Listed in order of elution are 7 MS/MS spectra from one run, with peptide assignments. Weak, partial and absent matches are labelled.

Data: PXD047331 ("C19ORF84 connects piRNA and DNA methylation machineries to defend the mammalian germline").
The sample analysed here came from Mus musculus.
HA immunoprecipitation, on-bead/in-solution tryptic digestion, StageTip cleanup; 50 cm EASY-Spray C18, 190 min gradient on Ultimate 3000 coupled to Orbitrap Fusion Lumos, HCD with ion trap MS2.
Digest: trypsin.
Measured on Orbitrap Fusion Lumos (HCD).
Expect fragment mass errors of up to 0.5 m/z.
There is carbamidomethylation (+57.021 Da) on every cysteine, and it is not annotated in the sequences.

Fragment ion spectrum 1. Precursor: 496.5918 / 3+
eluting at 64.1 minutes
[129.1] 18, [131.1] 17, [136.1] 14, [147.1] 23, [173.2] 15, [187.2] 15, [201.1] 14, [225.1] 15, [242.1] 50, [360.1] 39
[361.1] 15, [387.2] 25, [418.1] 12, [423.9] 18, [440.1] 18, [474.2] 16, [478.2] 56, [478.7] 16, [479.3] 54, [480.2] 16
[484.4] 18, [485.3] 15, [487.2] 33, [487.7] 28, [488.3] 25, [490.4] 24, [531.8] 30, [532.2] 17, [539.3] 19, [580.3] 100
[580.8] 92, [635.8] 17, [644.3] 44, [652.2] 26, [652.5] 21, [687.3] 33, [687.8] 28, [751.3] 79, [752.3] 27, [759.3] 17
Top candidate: LSQPPEQLDAHPR
Confidence: 80%
Other contenders: none of these, 20%
Annotated peaks: 173.2 -> a2 | 201.1 -> b2 | 531.8 -> y9^2 | 580.3 -> y10^2 | 644.3 -> y11^2 | 652.2 -> b6 | 687.8 -> y12^2

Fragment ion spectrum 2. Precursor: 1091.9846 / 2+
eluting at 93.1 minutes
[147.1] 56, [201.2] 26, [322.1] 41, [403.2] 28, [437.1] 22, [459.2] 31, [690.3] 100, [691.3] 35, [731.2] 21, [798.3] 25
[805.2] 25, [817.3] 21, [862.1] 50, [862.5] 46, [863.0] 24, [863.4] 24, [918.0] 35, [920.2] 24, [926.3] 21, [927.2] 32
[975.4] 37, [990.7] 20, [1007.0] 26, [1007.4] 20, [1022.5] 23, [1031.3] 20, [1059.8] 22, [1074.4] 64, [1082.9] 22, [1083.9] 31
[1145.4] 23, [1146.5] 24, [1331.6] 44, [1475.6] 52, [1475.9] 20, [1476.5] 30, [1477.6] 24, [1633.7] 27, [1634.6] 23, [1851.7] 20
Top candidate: TTEAM(ox)GTGSGEGLLGDGPVDM(ox)R
Confidence: 99%
Bond coverage: 12 of 21
Order not fixed by the main ion series: T1-E3, G6-T7, G8-S9, G10-E11, G12-L13, G17-V19, M21-R22
Annotated peaks: 322.1 -> y2 | 403.2 -> b4 | 437.1 -> y3 | 690.3 -> y6 | 691.3 -> y6 13C | 805.2 -> y7 | 817.3 -> y17^2 | 862.5 -> y8 | 926.3 -> y19^2 | 975.4 -> y9 | 1082.9 -> p-H2O^2 | 1083.9 -> p-NH3^2 | 1145.4 -> y11 | 1331.6 -> y13 | 1475.6 -> y15 | 1633.7 -> y17 | 1634.6 -> y17 13C | 1851.7 -> y19

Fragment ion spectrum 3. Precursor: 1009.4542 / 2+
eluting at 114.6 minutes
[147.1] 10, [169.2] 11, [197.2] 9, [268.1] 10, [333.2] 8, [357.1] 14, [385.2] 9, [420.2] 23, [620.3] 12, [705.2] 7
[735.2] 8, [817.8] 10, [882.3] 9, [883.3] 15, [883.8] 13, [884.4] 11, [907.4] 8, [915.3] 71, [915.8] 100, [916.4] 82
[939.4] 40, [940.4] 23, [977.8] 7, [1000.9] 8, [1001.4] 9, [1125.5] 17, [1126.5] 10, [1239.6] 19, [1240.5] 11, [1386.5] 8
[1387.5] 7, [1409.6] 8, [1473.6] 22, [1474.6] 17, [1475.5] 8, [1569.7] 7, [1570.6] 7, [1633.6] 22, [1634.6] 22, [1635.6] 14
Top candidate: TSPVCSM(ox)NWGFDSISSVK
Confidence: 99%
Bond coverage: 13 of 17
Order not fixed by the main ion series: T1-S2, P3-V4, S13-I14, S16-V17
Annotated peaks: 147.1 -> y1 | 268.1 -> b3-H2O | 333.2 -> y3 | 357.1 -> a4 | 385.2 -> b4 | 420.2 -> y4 | 620.3 -> y6 | 735.2 -> y7 | 817.8 -> y14^2 | 882.3 -> y8 | 915.8 -> y16^2 | 939.4 -> y9 | 940.4 -> y9 13C | 1001.4 -> p-NH3^2 | 1125.5 -> y10 | 1126.5 -> y10 13C | 1239.6 -> y11 | 1240.5 -> y11 13C | 1386.5 -> y12 | 1387.5 -> y12 13C | 1473.6 -> y13 | 1474.6 -> y13 13C | 1570.6 -> a14 | 1633.6 -> y14 | 1634.6 -> y14 13C

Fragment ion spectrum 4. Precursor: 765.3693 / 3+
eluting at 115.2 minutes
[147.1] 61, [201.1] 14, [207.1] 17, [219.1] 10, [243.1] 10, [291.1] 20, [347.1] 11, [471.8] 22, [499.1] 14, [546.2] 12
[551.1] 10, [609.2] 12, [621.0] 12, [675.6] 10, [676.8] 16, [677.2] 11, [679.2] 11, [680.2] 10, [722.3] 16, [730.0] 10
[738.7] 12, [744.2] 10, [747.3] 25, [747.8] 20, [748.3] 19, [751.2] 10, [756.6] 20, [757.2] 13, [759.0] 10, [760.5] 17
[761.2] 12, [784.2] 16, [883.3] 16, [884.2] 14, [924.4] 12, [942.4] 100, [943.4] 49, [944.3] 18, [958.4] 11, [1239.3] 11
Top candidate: FGM(ox)DM(ox)GIVNAGNLPVYDAIHK
Confidence: 90%
Bond coverage: 5 of 20
Order not fixed by the main ion series: F1-I7, N9-N12, P14-H20
Annotated peaks: 147.1 -> y1 | 471.8 -> y8^2 | 676.8 -> b13^2 | 784.2 -> b7 | 883.3 -> b8 | 924.4 -> y8-H2O | 942.4 -> y8 | 943.4 -> y8 13C | 1239.3 -> b12

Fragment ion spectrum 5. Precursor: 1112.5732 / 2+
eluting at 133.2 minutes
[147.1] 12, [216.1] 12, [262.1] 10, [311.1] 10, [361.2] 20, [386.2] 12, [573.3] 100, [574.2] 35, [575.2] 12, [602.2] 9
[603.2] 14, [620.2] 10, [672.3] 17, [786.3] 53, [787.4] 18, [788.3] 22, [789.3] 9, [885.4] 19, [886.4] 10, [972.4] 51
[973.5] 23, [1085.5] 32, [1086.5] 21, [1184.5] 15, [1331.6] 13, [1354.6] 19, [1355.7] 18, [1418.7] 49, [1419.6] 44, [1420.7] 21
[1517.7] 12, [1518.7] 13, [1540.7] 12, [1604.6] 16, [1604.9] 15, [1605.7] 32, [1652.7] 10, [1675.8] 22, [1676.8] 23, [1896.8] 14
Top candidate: NTIGYASVSM(ox)VLSVNVPDVSR
Confidence: 99%
Bond coverage: 16 of 20
Order not fixed by the main ion series: N1-T2, I3-G4, P17-D18, S20-R21
Annotated peaks: 216.1 -> b2 | 262.1 -> y2 | 311.1 -> b3-H2O | 361.2 -> y3 | 386.2 -> b4 | 573.3 -> y5 | 574.2 -> y5 13C | 602.2 -> b6-H2O | 603.2 -> b6-NH3 | 620.2 -> b6 | 672.3 -> y6 | 786.3 -> y7 | 787.4 -> y7 13C | 788.3 -> b8-H2O | 885.4 -> y8 | 886.4 -> y8 13C | 972.4 -> y9 | 973.5 -> y9 13C | 1085.5 -> y10 | 1086.5 -> y10 13C | 1184.5 -> y11 | 1331.6 -> y12 | 1418.7 -> y13 | 1419.6 -> y13 13C | 1517.7 -> y14 | 1518.7 -> y14 13C | 1604.6 -> y15 | 1675.8 -> y16 | 1676.8 -> y16 13C

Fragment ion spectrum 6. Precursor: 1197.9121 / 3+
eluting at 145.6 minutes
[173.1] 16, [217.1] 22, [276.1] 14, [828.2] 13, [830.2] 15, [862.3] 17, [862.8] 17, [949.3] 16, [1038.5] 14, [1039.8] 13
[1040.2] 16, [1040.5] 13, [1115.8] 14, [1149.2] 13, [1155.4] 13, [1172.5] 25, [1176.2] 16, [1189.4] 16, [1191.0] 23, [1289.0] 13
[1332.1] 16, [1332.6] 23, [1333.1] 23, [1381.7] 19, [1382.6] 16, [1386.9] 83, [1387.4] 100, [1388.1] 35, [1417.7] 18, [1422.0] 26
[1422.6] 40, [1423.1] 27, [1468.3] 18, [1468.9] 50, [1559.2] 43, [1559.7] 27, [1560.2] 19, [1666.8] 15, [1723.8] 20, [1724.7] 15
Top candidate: SLCDPGEAVGLLAAQSIGEPSTQM(ox)TLNTFHFAGR
Confidence: 60%
Other contenders: none of these, 40%
Annotated peaks: 173.1 -> a2 | 830.2 -> b8 | 862.8 -> y15^2 | 949.3 -> y8 | 1039.8 -> y30^3 | 1155.4 -> y21^2 | 1191.0 -> y22^2 | 1332.6 -> y25^2 | 1381.7 -> y26^2 | 1559.2 -> y30^2 | 1723.8 -> y15 | 1724.7 -> y15 13C

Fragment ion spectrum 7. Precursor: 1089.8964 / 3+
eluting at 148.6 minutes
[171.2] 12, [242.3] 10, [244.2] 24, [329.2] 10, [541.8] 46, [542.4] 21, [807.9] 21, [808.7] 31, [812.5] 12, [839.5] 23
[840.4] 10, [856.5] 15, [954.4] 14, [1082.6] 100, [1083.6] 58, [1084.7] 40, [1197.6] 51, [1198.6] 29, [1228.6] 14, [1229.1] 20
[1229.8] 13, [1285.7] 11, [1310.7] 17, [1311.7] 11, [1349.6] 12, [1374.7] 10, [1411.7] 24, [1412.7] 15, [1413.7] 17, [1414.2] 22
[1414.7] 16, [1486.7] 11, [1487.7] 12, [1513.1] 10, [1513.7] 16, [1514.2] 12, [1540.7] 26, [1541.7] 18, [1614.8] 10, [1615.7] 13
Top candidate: GLASLEQLYLHFNQIETLDPESFQHLPK
Confidence: 99%
Bond coverage: 15 of 27
Order not fixed by the main ion series: G1-L2, Q7-L8, Y9-N13, P20-E21, S22-L26, P27-K28
Annotated peaks: 171.2 -> b2 | 242.3 -> b3 | 244.2 -> y2 | 329.2 -> b4 | 541.8 -> y9^2 | 807.9 -> b14^2 | 812.5 -> b8 | 839.5 -> y7-NH3 | 840.4 -> y7-NH3 13C | 856.5 -> y7 | 1082.6 -> y9 | 1083.6 -> y9 13C | 1197.6 -> y10 | 1198.6 -> y10 13C | 1229.1 -> y20^2 | 1310.7 -> y11 | 1311.7 -> y11 13C | 1349.6 -> y22^2 | 1411.7 -> y12 | 1412.7 -> y12 13C | 1414.2 -> y23^2 | 1486.7 -> b13 | 1487.7 -> b13 13C | 1513.1 -> b26^2 | 1513.7 -> y25^2 | 1540.7 -> y13 | 1541.7 -> y13 13C | 1614.8 -> b14 | 1615.7 -> b14 13C